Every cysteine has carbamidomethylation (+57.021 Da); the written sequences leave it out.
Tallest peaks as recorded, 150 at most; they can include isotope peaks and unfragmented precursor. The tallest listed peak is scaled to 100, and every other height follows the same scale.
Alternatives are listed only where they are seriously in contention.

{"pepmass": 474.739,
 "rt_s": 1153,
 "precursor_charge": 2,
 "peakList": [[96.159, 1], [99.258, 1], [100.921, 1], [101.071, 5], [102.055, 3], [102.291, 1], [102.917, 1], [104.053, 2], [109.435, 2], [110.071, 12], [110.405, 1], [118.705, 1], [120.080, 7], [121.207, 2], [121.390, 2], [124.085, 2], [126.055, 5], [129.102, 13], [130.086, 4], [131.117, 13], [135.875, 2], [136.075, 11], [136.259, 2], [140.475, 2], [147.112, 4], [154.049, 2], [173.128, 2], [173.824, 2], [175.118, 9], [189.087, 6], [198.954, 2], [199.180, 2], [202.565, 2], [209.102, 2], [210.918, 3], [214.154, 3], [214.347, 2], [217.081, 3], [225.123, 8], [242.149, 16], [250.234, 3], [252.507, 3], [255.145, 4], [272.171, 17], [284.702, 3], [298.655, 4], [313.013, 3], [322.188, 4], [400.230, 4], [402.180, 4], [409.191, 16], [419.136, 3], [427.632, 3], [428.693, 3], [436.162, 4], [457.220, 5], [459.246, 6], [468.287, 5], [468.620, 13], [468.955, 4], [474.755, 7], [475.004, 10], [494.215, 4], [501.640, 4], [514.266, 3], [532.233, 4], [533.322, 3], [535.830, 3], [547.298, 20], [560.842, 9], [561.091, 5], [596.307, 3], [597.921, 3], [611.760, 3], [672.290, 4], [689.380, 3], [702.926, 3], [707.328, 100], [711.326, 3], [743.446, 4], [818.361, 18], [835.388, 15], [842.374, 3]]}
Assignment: LQCFQPR
Estimated confidence: 0.99
Modifications: only the fixed ones
Molecular formula: C41H65N13O11S
Calculated monoisotopic mass: 947.4647 Da
Intensity explained: 46%
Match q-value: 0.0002
Source protein: Enhancer of polycomb homolog 2 (EPC2, Q52LR7)
Location: 525-531
Taxon: Homo sapiens
Precursor neutral mass: 947.463 Da
Residues the ladder does not order: none
Annotated peaks:
707.33	y5
547.30	y4
818.36	y6-NH3
272.17	y2
242.15	b2
835.39	y6
175.12	y1
225.12	b2-NH3
120.08	immonium F
101.07	immonium Q
436.16	internal-QCF
400.23	y3
255.15	y2-NH3
402.18	b3
214.15	a2

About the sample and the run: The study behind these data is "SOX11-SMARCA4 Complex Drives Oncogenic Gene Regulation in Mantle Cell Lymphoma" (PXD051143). organism=Homo sapiens. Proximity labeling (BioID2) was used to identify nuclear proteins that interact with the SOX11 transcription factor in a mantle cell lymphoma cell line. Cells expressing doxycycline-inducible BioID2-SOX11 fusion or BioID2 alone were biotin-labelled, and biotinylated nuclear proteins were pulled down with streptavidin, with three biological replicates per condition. Sample details: strain: JVM2; material: nuclear protein extract; genotype: BioID2-SOX11 fusion; treatment: doxycycline 0.1 ug/mL and biotin 50 uM; time: 24 h; extract: streptavidin pull-down of biotinylated proteins. Peptides were produced with trypsin as the protease. Mass spectrometer: Orbitrap Fusion Lumos. Fragmentation method: HCD.